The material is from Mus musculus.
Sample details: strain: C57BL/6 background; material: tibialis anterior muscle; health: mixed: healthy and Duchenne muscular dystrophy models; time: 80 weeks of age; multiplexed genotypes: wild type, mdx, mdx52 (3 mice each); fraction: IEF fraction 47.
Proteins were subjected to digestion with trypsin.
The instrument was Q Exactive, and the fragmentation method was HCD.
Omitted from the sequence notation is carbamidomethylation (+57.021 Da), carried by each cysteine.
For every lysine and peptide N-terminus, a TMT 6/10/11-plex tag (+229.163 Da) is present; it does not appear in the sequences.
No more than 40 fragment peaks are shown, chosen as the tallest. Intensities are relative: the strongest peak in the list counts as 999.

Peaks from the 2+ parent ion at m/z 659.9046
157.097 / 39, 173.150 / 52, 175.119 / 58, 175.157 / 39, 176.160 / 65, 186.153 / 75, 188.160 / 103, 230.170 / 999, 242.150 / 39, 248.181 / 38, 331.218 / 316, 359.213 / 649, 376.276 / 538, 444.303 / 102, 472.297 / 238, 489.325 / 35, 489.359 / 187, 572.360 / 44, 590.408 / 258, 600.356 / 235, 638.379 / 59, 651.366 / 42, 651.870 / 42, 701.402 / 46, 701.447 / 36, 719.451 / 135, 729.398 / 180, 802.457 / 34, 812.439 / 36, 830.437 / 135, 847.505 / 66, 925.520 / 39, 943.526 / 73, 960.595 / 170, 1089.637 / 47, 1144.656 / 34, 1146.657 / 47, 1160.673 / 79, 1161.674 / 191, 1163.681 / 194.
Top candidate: ELQETIK (confidence 85%); alternatively ELQETLK (confidence 15%)
Formula: C53[13C]8H105N11[15N]2O18
Precursor error: +2.8 ppm
Neutral mass: 1317.795 Da
What each peak is (top candidate):
230.170 → tag ion
242.150 → internal LQ
331.218 → a1
359.213 → b1
376.276 → y1
444.303 → a2
472.297 → b2
489.359 → y2
572.360 → a3
590.408 → y3
600.356 → b3
701.402 → a4
701.447 → y4-H2O
719.451 → y4
729.398 → b4
812.439 → b5-H2O
847.505 → y5
925.520 → b6-H2O
943.526 → b6
960.595 → y6